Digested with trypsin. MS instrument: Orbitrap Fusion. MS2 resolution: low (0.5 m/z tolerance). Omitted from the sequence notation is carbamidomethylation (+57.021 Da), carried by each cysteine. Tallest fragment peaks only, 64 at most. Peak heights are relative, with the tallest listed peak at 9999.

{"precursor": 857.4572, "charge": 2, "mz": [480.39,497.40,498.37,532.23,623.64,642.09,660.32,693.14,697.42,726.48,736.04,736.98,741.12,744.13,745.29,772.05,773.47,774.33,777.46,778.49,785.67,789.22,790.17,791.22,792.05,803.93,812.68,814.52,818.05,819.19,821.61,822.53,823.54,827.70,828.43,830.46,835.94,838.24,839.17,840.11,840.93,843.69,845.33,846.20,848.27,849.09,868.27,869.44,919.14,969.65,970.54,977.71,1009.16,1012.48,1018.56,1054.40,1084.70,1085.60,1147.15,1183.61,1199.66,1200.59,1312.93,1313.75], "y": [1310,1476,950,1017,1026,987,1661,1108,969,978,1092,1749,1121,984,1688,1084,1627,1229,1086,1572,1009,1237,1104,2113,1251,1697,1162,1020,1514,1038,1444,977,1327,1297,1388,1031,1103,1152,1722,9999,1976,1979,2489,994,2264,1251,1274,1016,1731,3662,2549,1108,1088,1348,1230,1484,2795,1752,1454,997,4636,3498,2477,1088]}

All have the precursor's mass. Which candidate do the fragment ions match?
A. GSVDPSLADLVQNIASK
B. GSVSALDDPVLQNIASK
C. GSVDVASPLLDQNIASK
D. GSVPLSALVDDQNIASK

Answer: B

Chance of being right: 99%
Labelled peaks: 1199.66 = y11 | 969.65 = y9 | 1200.59 = y11 13C | 1084.70 = y10 | 970.54 = y9 13C | 1312.93 = y12 | 1085.60 = y10 13C | 745.29 = b8 | 660.32 = y6 | 773.47 = y7 | 1054.40 = b11 | 497.40 = b6-H2O | 736.04 = y14(2+) | 1313.75 = y12 13C | 532.23 = y5 | 785.67 = y15(2+)